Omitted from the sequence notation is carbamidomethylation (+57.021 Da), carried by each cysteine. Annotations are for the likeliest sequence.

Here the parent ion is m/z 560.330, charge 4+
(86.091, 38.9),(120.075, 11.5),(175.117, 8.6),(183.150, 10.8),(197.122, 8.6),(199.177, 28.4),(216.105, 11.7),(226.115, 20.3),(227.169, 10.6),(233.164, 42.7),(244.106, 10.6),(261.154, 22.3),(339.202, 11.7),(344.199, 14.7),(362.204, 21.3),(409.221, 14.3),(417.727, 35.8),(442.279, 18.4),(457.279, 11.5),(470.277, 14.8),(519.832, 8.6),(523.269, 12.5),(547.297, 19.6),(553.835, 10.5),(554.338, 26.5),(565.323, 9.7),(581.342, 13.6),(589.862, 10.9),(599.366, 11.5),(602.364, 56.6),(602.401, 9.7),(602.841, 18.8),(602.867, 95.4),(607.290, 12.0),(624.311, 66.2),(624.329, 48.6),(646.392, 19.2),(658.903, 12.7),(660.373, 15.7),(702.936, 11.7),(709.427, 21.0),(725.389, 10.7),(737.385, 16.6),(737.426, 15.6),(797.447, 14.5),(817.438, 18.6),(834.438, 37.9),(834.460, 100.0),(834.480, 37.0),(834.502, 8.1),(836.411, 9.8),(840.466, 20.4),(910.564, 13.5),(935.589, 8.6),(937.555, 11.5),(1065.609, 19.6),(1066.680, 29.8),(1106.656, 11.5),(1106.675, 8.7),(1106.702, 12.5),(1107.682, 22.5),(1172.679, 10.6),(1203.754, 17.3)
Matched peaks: [(175.117, "y1"), (409.221, "y3"), (523.269, "y4"), (624.311, "y5"), (737.385, "y6"), (834.438, "y7"), (417.727, "y7^2"), (470.277, "b4"), (646.392, "b11^2"), (702.936, "b12^2"), (607.290, "y5-17"), (199.177, "a2"), (442.279, "a4"), (339.202, "internal LPQ")]
Shortlist:
1) LLGWIQNKLPQLPITNFSR: 0.90
Monoisotopic mass: 2237.2685 Da; Explained intensity: 23%; Cleavages seen: 8 of 18; Protein match: Filamin-A (FLNA, P21333); Protein's organism: Homo sapiens; Observed mass: 2237.291 Da; Order taken from the database: L1-W4, I5-Q11, F17-S18

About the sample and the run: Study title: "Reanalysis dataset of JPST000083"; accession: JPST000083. Taxon: Homo sapiens. Conditions of this sample: strain: 414C2 induced pluripotent stem cell line; material: cells. Proteolysis was carried out with trypsin. Analysis was carried out on TripleTOF 5600.